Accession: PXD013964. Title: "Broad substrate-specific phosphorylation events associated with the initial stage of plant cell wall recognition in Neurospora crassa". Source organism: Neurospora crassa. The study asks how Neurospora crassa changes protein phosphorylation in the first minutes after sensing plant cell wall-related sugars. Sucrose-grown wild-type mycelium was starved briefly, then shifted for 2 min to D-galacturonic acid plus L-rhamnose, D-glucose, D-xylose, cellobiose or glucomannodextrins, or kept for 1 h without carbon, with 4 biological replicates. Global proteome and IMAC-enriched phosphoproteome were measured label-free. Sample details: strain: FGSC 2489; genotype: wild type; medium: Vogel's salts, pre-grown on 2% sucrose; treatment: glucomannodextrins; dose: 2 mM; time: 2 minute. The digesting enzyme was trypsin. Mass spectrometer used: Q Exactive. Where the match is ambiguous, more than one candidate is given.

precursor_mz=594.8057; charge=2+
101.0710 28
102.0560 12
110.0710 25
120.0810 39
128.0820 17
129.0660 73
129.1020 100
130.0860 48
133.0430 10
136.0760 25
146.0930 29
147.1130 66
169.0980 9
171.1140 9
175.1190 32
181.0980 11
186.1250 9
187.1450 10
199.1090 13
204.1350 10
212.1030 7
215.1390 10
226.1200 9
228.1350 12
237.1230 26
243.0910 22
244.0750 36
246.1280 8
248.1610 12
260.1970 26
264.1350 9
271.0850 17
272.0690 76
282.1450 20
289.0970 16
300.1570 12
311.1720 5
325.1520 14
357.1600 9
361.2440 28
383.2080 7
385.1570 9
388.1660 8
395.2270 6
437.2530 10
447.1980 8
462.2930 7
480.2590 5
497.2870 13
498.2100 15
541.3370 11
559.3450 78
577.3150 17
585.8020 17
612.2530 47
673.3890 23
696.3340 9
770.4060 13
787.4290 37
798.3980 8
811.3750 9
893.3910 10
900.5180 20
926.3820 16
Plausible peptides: {"QC[+57.0215]LNNPTTLK": "99%"}
Monoisotopic mass: 1187.5969 Da; Precursor mass error: -0.0 ppm; Explained intensity: 60%; Bonds covered: 8 of 9; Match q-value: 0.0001; Source protein: Transmembrane protein (NCU03263, Q7SEG5); Position in protein: 1051-1060; Taxon: Neurospora crassa
Fragment matches:
a1	101.07
y1-H2O	129.10
y1-NH3	130.09
imm(C(cam))	133.04
y1	147.11
internal PT-CO	171.11
internal PT-H2O	181.10
internal TL-CO	187.15
internal PT	199.11
internal NP	212.10
internal TL	215.14
internal LN	228.14
y2	260.20
b2-H2O	271.09
b2-NH3	272.07
internal PTT-H2O	282.15
b2	289.10
internal PTT	300.16
y3	361.24
b3-NH3	385.16
internal C[+57.0215]LN	388.17
y4	462.29
b4-H2O	498.21
y5-H2O	541.34
y5	559.35
precursor-H2O++	585.80
b5-H2O	612.25
y6	673.39
y7-NH3	770.41
y7	787.43
y8	900.52